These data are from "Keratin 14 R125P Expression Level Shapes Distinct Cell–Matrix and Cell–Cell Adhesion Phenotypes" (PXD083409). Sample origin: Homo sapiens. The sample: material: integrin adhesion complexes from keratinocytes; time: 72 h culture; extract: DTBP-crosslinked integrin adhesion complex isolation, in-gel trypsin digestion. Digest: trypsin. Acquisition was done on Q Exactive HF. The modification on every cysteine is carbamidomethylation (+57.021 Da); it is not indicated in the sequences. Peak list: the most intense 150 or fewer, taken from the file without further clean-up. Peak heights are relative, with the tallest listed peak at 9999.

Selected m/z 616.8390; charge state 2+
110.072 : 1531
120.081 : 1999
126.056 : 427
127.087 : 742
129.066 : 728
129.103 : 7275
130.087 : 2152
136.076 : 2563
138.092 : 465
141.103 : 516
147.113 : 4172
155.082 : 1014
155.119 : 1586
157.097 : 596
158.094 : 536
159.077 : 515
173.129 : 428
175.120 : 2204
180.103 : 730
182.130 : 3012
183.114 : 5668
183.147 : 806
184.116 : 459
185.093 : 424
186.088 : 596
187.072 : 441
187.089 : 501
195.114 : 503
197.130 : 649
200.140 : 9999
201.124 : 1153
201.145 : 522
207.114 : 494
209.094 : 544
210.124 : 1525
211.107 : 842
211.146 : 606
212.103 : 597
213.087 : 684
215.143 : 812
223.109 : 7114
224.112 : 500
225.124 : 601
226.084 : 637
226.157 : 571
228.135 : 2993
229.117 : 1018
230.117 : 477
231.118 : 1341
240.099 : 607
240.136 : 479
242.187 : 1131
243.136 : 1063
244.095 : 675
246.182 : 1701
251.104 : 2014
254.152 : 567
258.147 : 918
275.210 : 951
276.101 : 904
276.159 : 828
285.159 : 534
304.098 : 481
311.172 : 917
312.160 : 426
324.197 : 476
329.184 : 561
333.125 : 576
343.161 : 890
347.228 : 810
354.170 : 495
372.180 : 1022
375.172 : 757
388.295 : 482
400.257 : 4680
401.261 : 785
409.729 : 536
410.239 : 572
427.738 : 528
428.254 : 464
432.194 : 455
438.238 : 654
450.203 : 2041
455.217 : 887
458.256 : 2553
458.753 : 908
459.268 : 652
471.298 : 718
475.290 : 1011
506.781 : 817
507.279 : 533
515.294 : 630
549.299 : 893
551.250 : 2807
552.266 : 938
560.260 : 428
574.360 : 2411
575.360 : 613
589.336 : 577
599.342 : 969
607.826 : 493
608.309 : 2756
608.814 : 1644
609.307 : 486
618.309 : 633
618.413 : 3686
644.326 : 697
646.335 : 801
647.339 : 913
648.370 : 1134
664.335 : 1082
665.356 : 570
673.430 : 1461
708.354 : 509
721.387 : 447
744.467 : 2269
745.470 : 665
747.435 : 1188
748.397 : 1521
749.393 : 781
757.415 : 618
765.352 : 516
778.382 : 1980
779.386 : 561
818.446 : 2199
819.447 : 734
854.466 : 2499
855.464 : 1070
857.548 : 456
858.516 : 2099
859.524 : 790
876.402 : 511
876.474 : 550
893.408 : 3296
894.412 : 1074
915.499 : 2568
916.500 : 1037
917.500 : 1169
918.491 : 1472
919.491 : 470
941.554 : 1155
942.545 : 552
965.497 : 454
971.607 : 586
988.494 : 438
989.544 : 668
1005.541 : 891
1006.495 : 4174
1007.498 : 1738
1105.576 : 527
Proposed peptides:
1) NLM[Oxidation]NAVVQTVK (confident)
Chemical formula: C52H93N15O17S; Mass error: +3.2 ppm; Matched intensity: 28%; Bond coverage: 9 of 10; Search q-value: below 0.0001; Neutral mass: 1231.663 Da; Residues whose order the peaks leave open: N1-L2
What each peak is: 147.113 (y1 +K), 246.182 (y2 +V), 347.228 (y3 +T), 475.290 (y4 +Q), 574.360 (y5 +V), 673.430 (y6 +V), 744.467 (y7 +A), 858.516 (y8 +N), 1005.541 (y9 +M[Oxidation]), 228.135 (b2 +NL), 375.172 (b3 +M[Oxidation]), 560.260 (b5 +NA), 129.103 (y1-H2O), 130.087 (y1-NH3), 458.256 (y4-NH3), 210.124 (b2-H2O), 211.107 (b2-NH3), 311.172 (b3-CH4SO), 200.140 (a2), 607.826 (prec-H2O^2+), 285.159 (internal-NAV), 329.184 (internal-VQT), 333.125 (internal-M[Oxidation]NA), 428.254 (internal-VVQT), 432.194 (internal-M[Oxidation]NAV), 201.145 (a2 isotope), 575.360 (y5 isotope), 745.470 (y7 isotope), 859.524 (y8 isotope)